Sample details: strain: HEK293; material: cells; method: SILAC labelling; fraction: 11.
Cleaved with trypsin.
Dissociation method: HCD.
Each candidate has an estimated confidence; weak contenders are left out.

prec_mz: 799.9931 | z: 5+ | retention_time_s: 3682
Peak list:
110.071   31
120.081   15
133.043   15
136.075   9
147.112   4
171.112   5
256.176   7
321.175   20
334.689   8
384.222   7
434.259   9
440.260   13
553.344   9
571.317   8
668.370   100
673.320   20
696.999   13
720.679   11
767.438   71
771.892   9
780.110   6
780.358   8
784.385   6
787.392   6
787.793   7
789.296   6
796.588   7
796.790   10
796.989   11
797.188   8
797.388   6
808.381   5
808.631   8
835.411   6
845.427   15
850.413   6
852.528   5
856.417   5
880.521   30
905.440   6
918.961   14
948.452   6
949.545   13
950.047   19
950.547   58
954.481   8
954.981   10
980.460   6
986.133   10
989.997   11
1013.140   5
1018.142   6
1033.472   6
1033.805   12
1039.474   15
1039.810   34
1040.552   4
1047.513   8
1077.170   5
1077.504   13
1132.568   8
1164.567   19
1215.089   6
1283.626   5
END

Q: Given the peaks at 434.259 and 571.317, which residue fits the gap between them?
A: They sit 137.058 apart, and that matches histidine (H) (residue mass 137.059).

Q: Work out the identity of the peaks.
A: 147.11 y1+ +K | 321.18 y3+ +SS | 434.26 y4+ +I | 571.32 y5+ +H | 771.89 y13++ | 845.43 y14++ +F | 918.96 y15++ +F | 954.48 y16++ +A | 990.00 y17++ +A | 1047.51 y18++ +D | 1164.57 y20++ +PH | 1215.09 y21++ +T | 986.13 y25+++ | 1039.47 y26+++ +C[Carbamidomethyl] | 1077.17 y27+++ +L | 256.18 b2+ +RV | 440.26 b4+ +PS | 553.34 b5+ +I | 668.37 b6+ +D | 334.69 b6++ | 767.44 b7+ +V | 384.22 b7++ | 880.52 b8+ +L | 1040.55 b9+ +C[Carbamidomethyl] | 1283.63 b11+ +NE | 784.39 b13++ +FH | 673.32 b17+++ | 697.00 b18+++ +A | 720.68 b19+++ +A | 856.42 b22+++ +FFL | 1132.57 y20-CH4SO++ | 120.08 b2-NH3++ | 852.53 a8+ | 796.59 precursor-NH3^5 | 110.07 immonium H | 133.04 immonium C(cam) | 136.08 immonium Y | 796.79 precursor-NH3^5 iso1 | 796.99 precursor-NH3^5 iso2 | 797.19 precursor-NH3^5 iso3 | 954.98 y16++ iso1 | 1039.81 y26+++ iso1 | 1077.50 y27+++ iso1

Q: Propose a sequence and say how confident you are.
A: RVPSIDVLC[Carbamidomethyl]NEFHTPHDAAFFLSRPM[Oxidation]YAHHISSK
Chance of being right: 0.99

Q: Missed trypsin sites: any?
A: 1; cleavage was missed after R1.

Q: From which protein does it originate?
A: THO complex subunit 2 (THOC2, Q8NI27), residues 796 to 829.